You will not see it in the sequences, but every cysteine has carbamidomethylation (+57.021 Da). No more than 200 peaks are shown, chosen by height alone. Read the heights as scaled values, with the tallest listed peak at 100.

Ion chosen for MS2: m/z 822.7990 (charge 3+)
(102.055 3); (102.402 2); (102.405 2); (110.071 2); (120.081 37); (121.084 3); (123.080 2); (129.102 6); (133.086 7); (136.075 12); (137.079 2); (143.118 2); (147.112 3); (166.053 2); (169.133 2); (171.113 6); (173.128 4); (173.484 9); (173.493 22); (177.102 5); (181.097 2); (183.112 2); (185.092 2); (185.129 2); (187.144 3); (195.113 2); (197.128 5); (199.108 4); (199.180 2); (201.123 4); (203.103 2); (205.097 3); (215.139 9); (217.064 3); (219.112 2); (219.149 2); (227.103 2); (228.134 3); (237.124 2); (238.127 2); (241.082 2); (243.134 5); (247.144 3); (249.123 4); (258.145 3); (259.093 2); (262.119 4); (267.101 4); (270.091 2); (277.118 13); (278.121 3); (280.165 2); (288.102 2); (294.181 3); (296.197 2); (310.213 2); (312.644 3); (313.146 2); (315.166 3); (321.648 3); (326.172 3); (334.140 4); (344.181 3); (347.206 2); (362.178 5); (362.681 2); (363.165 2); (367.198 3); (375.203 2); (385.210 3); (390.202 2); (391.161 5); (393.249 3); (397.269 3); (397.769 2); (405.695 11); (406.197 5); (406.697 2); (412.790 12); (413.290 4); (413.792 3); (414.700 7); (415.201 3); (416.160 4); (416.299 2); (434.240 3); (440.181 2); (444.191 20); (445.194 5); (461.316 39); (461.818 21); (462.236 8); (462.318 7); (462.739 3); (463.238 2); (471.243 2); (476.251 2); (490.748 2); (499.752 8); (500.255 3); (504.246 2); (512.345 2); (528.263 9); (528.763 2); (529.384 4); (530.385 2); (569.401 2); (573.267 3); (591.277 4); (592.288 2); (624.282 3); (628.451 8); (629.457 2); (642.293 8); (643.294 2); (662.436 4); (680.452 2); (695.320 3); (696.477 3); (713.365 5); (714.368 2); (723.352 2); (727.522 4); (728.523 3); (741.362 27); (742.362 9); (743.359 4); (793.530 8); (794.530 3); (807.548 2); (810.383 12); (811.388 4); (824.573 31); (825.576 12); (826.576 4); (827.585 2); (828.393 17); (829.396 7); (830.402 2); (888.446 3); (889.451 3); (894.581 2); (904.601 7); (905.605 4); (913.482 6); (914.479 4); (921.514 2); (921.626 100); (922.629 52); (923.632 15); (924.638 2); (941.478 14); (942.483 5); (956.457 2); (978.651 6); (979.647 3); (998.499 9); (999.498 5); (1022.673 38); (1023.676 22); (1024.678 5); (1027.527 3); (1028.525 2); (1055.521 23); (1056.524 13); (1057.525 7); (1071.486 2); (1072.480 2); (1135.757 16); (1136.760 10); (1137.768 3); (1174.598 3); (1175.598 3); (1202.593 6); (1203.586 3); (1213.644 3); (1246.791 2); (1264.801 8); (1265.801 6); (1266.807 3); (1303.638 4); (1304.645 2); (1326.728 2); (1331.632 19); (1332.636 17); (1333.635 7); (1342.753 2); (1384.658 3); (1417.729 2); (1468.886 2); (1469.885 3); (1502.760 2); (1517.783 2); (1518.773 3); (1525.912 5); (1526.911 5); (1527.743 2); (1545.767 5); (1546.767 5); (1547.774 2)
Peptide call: M[Oxidation]S[Dehydrated]VQPTVSLGGFEITPPVVLRLK
P(correct): 65%
Competing matches: M[Oxidation]SVQPT[Dehydrated]VSLGGFEITPPVVLRLK, 10%
What each peak is (first sequence): 102.055 is E immonium | 120.081 is F immonium | 121.084 is F immonium 13C | 129.102 is y1-H2O | 143.118 is internal LG-CO | 147.112 is y1 | 169.133 is internal PV-CO | 171.113 is internal LG | 173.128 is internal TV-CO | 177.102 is internal GF-CO | 181.097 is internal PT-H2O | 183.112 is internal TV-H2O | 187.144 is internal IT-CO | 195.113 is internal PP | 197.128 is internal PV | 199.108 is internal PT | 201.123 is internal TV | 205.097 is internal GF | 215.139 is internal IT | 217.064 is b2 | 228.134 is internal VQ | 243.134 is internal EI | 249.123 is internal FE-CO | 258.145 is internal SLG | 262.119 is internal GGF | 277.118 is internal FE | 278.121 is internal FE 13C | 294.181 is internal PPV | 296.197 is internal PVV | 315.166 is internal SLGG | 326.172 is internal EIT-H2O | 334.140 is internal GFE | 344.181 is internal EIT | 375.203 is internal LGGF | 385.210 is internal PTVS | 390.202 is internal FEI | 391.161 is internal GGFE | 393.249 is internal PPVV | 412.790 is y7++ | 413.290 is y7++ 13C | 413.792 is y7++ 13C2 | 416.299 is y3 | 444.191 is b4 | 445.194 is b4 13C | 461.316 is y8++ | 461.818 is y8++ 13C | 462.318 is y8++ 13C2 | 529.384 is y4 | 530.385 is y4 13C | 624.282 is b6-H2O | 628.451 is y5 | 629.457 is y5 13C | 642.293 is b6 | 643.294 is b6 13C | 662.436 is internal PPVVLR | 713.365 is a7 | 714.368 is a7 13C | 723.352 is b7-H2O | 727.522 is y6 | 728.523 is y6 13C | 741.362 is b7 | 742.362 is b7 13C | 743.359 is b7 13C2 | 807.548 is y7-NH3 | 810.383 is b8-H2O | 811.388 is b8-H2O 13C | 824.573 is y7 | 825.576 is y7 13C | 826.576 is y7 13C2 | 827.585 is y7 13C3 | 828.393 is b8 | 829.396 is b8 13C | 830.402 is b8 13C2 | 904.601 is y8-NH3 | 905.605 is y8-NH3 13C | 913.482 is a9 | 914.479 is a9 13C | 921.626 is y8 | 922.629 is y8 13C | 923.632 is y8 13C2 | 924.638 is y8 13C3 | 941.478 is b9 | 942.483 is b9 13C | 998.499 is b10 | 999.498 is b10 13C | 1022.673 is y9 | 1023.676 is y9 13C | 1024.678 is y9 13C2 | 1027.527 is a11 | 1028.525 is a11 13C | 1055.521 is b11 | 1056.524 is b11 13C | 1057.525 is b11 13C2 | 1135.757 is y10 | 1136.760 is y10 13C | 1137.768 is y10 13C2 | 1174.598 is a12 | 1175.598 is a12 13C | 1202.593 is b12 | 1203.586 is b12 13C | 1246.791 is y11-H2O | 1264.801 is y11 | 1265.801 is y11 13C | 1266.807 is y11 13C2 | 1303.638 is a13 | 1304.645 is a13 13C | 1331.632 is b13 | 1332.636 is b13 13C | 1333.635 is b13 13C2 | 1468.886 is y13 | 1469.885 is y13 13C | 1525.912 is y14 | 1526.911 is y14 13C | 1527.743 is b15-H2O | 1545.767 is b15 | 1546.767 is b15 13C | 1547.774 is b15 13C2

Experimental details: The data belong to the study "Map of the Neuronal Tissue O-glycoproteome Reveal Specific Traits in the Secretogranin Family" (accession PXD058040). The sample originates from Homo sapiens. Sample conditions: strain: SH-SY5Y; material: conditioned culture medium (secretome); genotype: wild type; medium: serum-free RPMI. The digesting enzyme was trypsin. Acquired on Orbitrap Fusion with HCD.